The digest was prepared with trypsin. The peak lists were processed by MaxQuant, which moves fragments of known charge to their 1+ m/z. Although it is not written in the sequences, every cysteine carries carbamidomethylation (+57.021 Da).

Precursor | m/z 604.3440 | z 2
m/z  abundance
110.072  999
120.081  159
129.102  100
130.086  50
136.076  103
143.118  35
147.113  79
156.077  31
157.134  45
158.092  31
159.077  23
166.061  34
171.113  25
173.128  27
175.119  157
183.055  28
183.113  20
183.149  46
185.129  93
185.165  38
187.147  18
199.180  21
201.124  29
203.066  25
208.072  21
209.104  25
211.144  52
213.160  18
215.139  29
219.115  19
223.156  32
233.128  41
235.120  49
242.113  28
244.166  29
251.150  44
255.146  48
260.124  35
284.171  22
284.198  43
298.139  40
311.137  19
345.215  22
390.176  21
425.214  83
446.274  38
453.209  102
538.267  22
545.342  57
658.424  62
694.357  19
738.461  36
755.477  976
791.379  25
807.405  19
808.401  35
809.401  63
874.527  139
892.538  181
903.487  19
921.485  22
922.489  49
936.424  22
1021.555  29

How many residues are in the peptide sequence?
Residues: 11.

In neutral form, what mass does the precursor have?
Result 1206.673 Da; calc: (m/z − 1.00728) × 2.

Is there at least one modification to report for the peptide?
The answer is no.

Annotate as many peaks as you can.
mz,ion
175.119,y1 +R
446.274,y4 +GLT
545.342,y5 +V
658.424,y6 +L
755.477,y7 +P
892.538,y8 +H
203.066,b2 +DS
453.209,b4 +IH
158.092,y1-17
874.527,y8-18
298.139,b3-18
425.214,a4
143.118,GL-28 internal
171.113,GL internal
173.128,SI-28 internal
183.113,SI-18 internal
183.149,PL-28 internal
185.165,LV-28 internal
201.124,SI internal
211.144,PL internal
213.160,LV internal
215.139,LT internal
223.156,IH-28 internal
235.120,HP internal
251.150,IH internal
110.072,imm. H

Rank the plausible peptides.
DSIHPLVGLTR
How sure: 99%

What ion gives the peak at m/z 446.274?
For m/z 446.274, the assignment is y4: the last 4 residues (GLTR), charge 1+.